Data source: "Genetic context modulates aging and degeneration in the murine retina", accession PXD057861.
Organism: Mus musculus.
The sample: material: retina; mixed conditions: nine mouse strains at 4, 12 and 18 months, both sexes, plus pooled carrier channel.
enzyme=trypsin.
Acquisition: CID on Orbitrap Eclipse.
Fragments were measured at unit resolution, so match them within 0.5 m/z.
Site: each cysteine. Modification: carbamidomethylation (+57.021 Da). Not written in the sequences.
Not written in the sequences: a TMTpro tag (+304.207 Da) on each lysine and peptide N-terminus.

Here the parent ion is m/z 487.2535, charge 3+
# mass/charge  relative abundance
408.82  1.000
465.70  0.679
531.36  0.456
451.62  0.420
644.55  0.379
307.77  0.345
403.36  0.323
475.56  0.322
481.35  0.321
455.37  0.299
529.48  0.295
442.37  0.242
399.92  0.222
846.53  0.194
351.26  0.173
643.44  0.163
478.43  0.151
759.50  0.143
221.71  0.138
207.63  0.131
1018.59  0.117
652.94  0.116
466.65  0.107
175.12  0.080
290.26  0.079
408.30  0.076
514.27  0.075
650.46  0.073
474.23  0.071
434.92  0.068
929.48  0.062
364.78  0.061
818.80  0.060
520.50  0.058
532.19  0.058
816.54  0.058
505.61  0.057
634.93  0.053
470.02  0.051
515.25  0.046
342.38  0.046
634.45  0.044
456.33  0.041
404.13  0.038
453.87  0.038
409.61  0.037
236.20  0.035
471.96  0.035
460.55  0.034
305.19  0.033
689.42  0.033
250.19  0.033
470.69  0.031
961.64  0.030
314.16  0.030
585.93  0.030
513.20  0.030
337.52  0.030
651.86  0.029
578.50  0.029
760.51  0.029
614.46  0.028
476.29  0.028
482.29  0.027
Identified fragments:
y1+ +R	175.12
y2+ +D	290.26
y3+ +L	403.36
y4+ +Q	531.36
y5+ +L	644.55
y6+ +D	759.50
y7+ +S	846.53
y8+ +D	961.64
y9+ +G	1018.59
b1+ +H	442.37
b1++	221.71
b2++ +G	250.19
b3+ +D	614.46
b3++	307.77
b4++ +S	351.26
b5+ +D	816.54
b5++	408.82
b6+ +L	929.48
b6++	465.70
b7++ +Q	529.48
b8++ +L	585.93
b9++ +D	643.44
b5-H2O++	399.92
y4+ isotope	532.19
y6+ isotope	760.51
Match: HGDSDLQLDR
Estimated probability: 99%
Mods: only the fixed ones
Chemical formula: C54[13C]7H99N17[15N]2O22
Intensity explained: 62%
Backbone bonds with an ion: 9 of 9
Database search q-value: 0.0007
Protein match: Tubulin beta-5 chain (Tubb5, P99024)
Position in protein: 37-46
Organism: Mus musculus
Precursor neutral mass: 1458.739 Da
Order taken from the database: none